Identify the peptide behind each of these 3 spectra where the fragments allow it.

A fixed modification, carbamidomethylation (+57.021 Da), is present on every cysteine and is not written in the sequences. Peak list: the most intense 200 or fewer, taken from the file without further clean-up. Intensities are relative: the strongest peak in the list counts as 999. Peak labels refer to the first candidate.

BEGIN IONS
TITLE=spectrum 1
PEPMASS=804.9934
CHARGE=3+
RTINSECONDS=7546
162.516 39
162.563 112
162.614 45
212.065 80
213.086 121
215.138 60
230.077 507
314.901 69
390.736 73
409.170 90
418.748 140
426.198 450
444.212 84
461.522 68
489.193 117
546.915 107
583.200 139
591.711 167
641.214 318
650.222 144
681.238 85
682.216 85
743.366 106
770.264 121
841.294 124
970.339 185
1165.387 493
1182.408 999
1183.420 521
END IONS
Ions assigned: 641.214 -> y7, 770.264 -> y8 +E, 841.294 -> y9 +A, 970.339 -> y10 +E, 1182.408 -> y12 +PD, 230.077 -> b2 +DN, 444.212 -> b4 +LT, 743.366 -> b6 +LW, 1165.387 -> y12-NH3, 212.065 -> b2-H2O, 426.198 -> b4-H2O, 213.086 -> int PD, 215.138 -> int LT, 1183.420 -> y12 isotope
Sequence: DNLTLWTSDNAPDEAEAGDGGEN + a sodium ion in place of a proton (+21.982 Da) (site open) (0.40); else something unlisted (0.60)

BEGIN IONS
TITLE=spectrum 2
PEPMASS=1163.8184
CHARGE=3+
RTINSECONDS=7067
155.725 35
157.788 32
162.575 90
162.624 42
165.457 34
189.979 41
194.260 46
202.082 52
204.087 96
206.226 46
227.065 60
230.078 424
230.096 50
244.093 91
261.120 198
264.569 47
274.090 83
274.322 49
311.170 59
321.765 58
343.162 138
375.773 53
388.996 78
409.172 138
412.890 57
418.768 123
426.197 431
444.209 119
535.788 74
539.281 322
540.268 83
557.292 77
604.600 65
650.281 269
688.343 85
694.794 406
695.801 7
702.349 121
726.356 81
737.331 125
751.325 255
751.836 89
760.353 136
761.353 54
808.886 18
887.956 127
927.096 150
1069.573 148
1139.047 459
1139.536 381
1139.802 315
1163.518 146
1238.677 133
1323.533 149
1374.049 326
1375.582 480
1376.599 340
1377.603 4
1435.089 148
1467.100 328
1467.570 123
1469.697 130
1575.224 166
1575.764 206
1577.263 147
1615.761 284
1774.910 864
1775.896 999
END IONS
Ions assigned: 261.120 -> y2 +NQ, 1323.533 -> y23++, 1374.049 -> y24++ +T, 1467.100 -> y25++ +W, 230.078 -> b2 +DN, 343.162 -> b3 +L, 444.209 -> b4 +T, 557.292 -> b5 +L, 244.093 -> y2-NH3, 1435.089 -> y25-CH4SO++, 426.197 -> b4-H2O, 539.281 -> b5-H2O, 540.268 -> b5-NH3, 726.356 -> b6-NH3, 202.082 -> a2
Sequence: DNLTLWTSDM(+15.99)QGDGEEQNKEALQDVEDENQ with a sodium ion in place of a proton (+21.982 Da); the site is not settled (0.40); else something unlisted (0.60)

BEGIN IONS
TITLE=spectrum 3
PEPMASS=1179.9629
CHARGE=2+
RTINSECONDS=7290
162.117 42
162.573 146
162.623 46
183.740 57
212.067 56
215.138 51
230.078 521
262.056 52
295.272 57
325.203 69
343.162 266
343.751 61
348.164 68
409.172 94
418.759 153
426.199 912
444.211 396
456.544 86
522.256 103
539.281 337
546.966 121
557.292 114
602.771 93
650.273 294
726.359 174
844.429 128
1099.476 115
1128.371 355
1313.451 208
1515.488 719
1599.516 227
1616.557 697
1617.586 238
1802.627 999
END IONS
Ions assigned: 1128.371 -> y12, 1313.451 -> y14 +NA, 1616.557 -> y17 +TSD, 1802.627 -> y18 +W, 230.078 -> b2 +DN, 343.162 -> b3 +L, 444.211 -> b4 +T, 557.292 -> b5 +L, 844.429 -> b7 +WT, 212.067 -> b2-H2O, 426.199 -> b4-H2O, 539.281 -> b5-H2O, 215.138 -> int LT
Sequence: DNLTLWTSDNAADEGEGGDGGEN with a sodium ion in place of a proton (+21.982 Da); the site is not settled (0.40); else something unlisted (0.60)

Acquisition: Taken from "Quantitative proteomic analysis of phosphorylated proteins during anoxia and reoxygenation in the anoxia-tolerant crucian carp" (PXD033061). Taxonomy: Carassius carassius. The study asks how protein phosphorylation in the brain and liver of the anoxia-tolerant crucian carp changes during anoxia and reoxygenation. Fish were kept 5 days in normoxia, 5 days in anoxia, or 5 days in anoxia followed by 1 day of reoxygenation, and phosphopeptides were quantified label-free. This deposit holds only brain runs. The sample was digested using trypsin. Spectra were acquired on Q Exactive.